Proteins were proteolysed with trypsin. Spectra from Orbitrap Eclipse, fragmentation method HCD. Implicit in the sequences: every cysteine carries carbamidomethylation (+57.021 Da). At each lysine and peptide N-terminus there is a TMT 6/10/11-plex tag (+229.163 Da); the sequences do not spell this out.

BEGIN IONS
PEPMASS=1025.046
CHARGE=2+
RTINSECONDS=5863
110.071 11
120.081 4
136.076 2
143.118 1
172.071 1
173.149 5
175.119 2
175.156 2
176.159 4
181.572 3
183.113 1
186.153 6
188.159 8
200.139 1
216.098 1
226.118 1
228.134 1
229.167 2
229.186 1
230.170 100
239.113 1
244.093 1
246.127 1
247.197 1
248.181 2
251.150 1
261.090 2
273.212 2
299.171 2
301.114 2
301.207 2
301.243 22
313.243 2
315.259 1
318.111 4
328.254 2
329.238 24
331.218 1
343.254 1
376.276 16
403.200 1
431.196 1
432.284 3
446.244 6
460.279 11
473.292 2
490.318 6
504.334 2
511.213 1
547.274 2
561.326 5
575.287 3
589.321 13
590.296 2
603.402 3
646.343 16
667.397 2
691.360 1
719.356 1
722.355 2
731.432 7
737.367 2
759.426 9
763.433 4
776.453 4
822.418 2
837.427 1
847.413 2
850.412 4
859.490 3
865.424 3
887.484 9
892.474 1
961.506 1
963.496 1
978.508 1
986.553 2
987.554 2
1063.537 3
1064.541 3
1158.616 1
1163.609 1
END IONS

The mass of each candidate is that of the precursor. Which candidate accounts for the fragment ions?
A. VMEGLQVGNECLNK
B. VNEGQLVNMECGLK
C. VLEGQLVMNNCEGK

The answer is A. Matching b and y ions: 13 for A, 3 for B and 2 for C.

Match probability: 99%
Annotation:
- intact tag, 230.170
- GLQ internal, 299.171
- GNE internal, 301.114
- a1, 301.243
- MEG internal, 318.111
- b1, 329.238
- y1, 376.276
- MEGL internal, 431.196
- a2, 432.284
- b2, 460.279
- y2-NH3, 473.292
- y2, 490.318
- a3, 561.326
- b3, 589.321
- y3, 603.402
- b4, 646.343
- a5, 731.432
- b5, 759.426
- y4, 763.433
- a6, 859.490
- b6, 887.484
- y5, 892.474
- b7, 986.553
- b7 iso1, 987.554
- y7, 1063.537
- y7 iso1, 1064.541